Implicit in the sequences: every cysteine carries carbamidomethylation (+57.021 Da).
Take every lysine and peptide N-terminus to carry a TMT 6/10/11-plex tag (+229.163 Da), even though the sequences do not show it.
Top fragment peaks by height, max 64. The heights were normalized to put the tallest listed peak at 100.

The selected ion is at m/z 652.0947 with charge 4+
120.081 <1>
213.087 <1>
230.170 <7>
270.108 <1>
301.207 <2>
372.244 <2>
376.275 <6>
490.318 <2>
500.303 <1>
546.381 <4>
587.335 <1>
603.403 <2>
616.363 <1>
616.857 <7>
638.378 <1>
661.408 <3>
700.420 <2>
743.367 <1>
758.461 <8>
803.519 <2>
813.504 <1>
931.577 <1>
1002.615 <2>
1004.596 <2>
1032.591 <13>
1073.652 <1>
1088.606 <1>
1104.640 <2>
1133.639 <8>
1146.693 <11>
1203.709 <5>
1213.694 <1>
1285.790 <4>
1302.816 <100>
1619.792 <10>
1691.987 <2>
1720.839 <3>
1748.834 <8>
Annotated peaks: 376.275: y1, 546.381: y3, 661.408: y4, 758.461: y5, 1032.591: b5, 1619.792: b10, 1748.834: b11, 1004.596: a5, 1720.839: a11, 270.108: internal PDG, 230.170: cleaved tag
Interpretation: DCAVKPCQSDEVPDGIK, probability 90%
Mods: only the fixed ones; Chemical formula: C102[13C]12H188N25[15N]3O36S2; Precursor error: +0.0 ppm; Matched intensity: 28%; Protein match: ERO1-like protein alpha (ERO1A, Q96HE7); Organism: Homo sapiens; Order taken from the database: D1-K5, P6-D10, G15-I16

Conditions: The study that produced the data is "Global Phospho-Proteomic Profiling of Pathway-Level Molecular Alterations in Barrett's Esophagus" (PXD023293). Source species: Homo sapiens. Pilot study mapping proteome and phosphoproteome changes in Barrett's esophagus lesions versus paired adjacent normal squamous tissue and biopsies from non-Barrett's patients. Two cohorts of ten biopsies each (discovery, deeply fractionated; validation, shallow) were TMT-multiplexed, with phosphopeptide enrichment. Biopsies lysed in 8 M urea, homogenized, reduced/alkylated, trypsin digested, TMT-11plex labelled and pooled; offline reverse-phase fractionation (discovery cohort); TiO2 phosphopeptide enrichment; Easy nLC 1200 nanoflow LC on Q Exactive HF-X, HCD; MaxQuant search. Experimental condition: material: esophageal biopsy; multiplexed: Barrett's esophagus, paired adjacent normal and non-Barrett's control biopsies. Proteolytic enzyme: trypsin. Run on Q Exactive HF-X. These are deconvoluted peaks, so an ion of higher charge, the precursor included, can appear at its 1+ m/z.